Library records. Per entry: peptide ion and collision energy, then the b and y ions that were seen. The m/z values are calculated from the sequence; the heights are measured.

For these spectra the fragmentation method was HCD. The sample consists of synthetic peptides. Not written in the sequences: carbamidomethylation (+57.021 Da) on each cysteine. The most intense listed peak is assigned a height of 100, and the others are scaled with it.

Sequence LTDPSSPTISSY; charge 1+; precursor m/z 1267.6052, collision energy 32
182.08,8 <y1>
215.14,9 <b2>
269.11,22 <y2>
330.17,23 <b3>
356.15,16 <y3>
427.22,23 <b4>
469.23,14 <y4>
514.25,12 <b5>
570.28,5 <y5>
601.28,41 <b6>
667.33,100 <y6>
698.34,16 <b7>
754.36,12 <y7>
799.38,19 <b8>
912.47,12 <b9>
938.45,20 <y9>
999.50,3 <b10>

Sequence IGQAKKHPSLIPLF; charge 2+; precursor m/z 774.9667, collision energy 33
166.09,11 <y1>
171.11,5 <b2>
279.17,19 <y2>
299.17,12 <b3>
370.21,8 <b4>
376.22,100 <y3>
474.27,6 <b9^2+>
489.31,5 <y4>
498.30,2 <b5>
530.82,31 <b10^2+>
587.36,39 <b11^2+>
626.40,8 <b6>
635.89,23 <b12^2+>
692.43,12 <b13^2+>
718.42,3 <y13^2+>
763.46,10 <b7>
860.51,2 <b8>
923.53,2 <y8>
947.54,3 <b9>
1051.63,3 <y9>
1060.63,15 <b10>
1173.71,67 <b11>
1179.72,2 <y10>

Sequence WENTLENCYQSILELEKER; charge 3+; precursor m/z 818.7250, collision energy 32
175.12,22 <y1>
304.16,16 <y2>
316.13,58 <b2>
337.70,3 <y5^2+>
402.22,4 <y6^2+>
430.17,15 <b3>
432.26,34 <y3>
458.76,10 <y7^2+>
515.30,4 <y8^2+>
531.22,9 <b4>
558.82,9 <y9^2+>
561.30,34 <y4>
622.85,6 <y10^2+>
644.30,6 <b5>
674.38,52 <y5>
704.38,9 <y11^2+>
773.35,6 <b6>
784.39,18 <y12^2+>
803.43,65 <y6>
841.41,37 <y13^2+>
887.39,2 <b7>
905.94,46 <y14^2+>
916.51,100 <y7>
962.48,29 <y15^2+>
1013.00,18 <y16^2+>
1029.59,34 <y8>
1047.42,3 <b8>
1070.02,34 <y17^2+>
1076.01,1 <b17^2+>
1116.63,77 <y9>
1134.54,13 <y18^2+>
1244.68,39 <y10>
1407.75,22 <y11>
1567.78,8 <y12>
1681.82,9 <y13>
1810.86,4 <y14>

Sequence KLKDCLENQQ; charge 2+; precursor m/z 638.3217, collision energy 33
147.08,100 <y1>
242.19,18 <b2>
275.14,20 <y2>
323.17,1 <b5^2+>
370.28,18 <b3>
379.72,2 <b6^2+>
389.18,14 <y3>
444.24,15 <b7^2+>
485.31,12 <b4>
501.26,28 <b8^2+>
565.29,43 <b9^2+>
631.30,2 <y5>
645.34,9 <b5>
758.42,25 <b6>
791.34,2 <y6>
887.47,43 <b7>
1001.51,36 <b8>
1034.46,8 <y8>
1129.57,22 <b9>
1147.54,5 <y9>

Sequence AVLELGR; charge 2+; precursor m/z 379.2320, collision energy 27
171.11,26 <b2>
175.12,4 <y1>
232.14,5 <y2>
284.20,3 <b3>
294.18,6 <y5^2+>
345.22,32 <y3>
474.27,36 <y4>
587.35,100 <y5>
686.42,2 <y6>

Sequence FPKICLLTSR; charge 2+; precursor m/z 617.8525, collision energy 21
175.12,2 <y1>
245.13,7 <b2>
262.15,1 <y2>
363.20,4 <y3>
373.22,11 <b3>
476.28,2 <y4>
486.31,10 <b4>
495.79,100 <y8^2+>
544.32,32 <y9^2+>
589.37,2 <y5>
646.34,2 <b5>
749.40,17 <y6>
759.42,2 <b6>
862.48,14 <y7>
872.51,3 <b7>
990.58,11 <y8>

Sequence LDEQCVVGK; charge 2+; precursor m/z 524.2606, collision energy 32
147.11,43 <y1>
204.13,79 <y2>
229.12,56 <b2>
303.20,55 <y3>
358.16,6 <b3>
402.27,20 <y4>
562.30,52 <y5>
646.25,3 <b5>
690.36,27 <y6>
745.32,4 <b6>
819.40,67 <y7>
934.43,100 <y8>